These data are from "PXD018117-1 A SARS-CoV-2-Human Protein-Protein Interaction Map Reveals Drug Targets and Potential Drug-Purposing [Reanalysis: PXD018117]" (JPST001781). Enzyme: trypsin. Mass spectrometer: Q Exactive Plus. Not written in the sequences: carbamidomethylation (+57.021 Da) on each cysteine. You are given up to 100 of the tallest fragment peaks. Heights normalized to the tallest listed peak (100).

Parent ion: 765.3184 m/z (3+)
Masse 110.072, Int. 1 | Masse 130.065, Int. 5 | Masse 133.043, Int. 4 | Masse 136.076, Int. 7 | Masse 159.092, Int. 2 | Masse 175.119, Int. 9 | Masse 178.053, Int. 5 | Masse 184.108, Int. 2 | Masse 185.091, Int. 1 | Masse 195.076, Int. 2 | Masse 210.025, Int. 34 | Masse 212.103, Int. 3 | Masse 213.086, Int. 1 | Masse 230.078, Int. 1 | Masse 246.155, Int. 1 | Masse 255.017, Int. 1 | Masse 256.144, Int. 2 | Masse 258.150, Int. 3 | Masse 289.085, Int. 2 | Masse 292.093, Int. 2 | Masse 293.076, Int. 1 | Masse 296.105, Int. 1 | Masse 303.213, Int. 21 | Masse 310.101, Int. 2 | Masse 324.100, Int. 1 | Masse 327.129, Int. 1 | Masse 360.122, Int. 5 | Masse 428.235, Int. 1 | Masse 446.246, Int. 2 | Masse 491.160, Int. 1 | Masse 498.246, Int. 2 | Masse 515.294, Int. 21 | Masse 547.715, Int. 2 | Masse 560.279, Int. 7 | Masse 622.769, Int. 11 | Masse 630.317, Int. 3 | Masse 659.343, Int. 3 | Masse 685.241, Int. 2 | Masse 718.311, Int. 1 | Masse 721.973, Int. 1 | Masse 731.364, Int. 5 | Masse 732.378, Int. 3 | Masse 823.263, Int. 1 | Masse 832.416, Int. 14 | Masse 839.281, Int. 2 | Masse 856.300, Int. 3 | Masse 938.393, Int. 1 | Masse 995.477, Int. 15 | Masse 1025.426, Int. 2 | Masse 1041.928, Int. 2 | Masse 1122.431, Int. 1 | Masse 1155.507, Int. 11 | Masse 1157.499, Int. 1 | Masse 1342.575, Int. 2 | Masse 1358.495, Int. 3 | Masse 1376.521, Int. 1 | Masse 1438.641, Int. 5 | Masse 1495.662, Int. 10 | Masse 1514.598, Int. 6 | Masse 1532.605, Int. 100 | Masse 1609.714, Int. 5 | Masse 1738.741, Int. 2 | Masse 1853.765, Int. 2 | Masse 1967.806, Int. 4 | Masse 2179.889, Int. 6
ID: NPDNDENGPWCYTTDPDKR
Posterior probability: 0.99
Other contenders: none
Molecular formula: C95H136N28O37S
Theoretical neutral mass: 2292.9342 Da
Error: -0.4 ppm
Intensity explained: 46%
Bond coverage: 16 of 18
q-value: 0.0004
Annotation:
m/z 133.04: immonium C(cam)
m/z 136.08: immonium Y
m/z 159.09: immonium W
m/z 175.12: y1
m/z 184.11: a2
m/z 185.09: internal PD-CO
m/z 195.08: b2-NH3
m/z 212.10: b2
m/z 213.09: internal PD
m/z 230.08: internal DN
m/z 258.15: y4^2
m/z 296.11: internal CY-CO
m/z 303.21: y2
m/z 310.10: b3-NH3
m/z 324.10: internal CY
m/z 327.13: b3
m/z 498.25: y8^2
m/z 515.29: y4
m/z 630.32: y5
m/z 685.24: b6
m/z 731.36: y6
m/z 832.42: y7
m/z 839.28: b8-NH3
m/z 856.30: b8
m/z 995.48: y8
m/z 1041.93: y17^2
m/z 1155.51: y9
m/z 1438.64: y11
m/z 1495.66: y12
m/z 1609.71: y13
m/z 1738.74: y14
m/z 1853.77: y15
m/z 1967.81: y16
m/z 2179.89: y18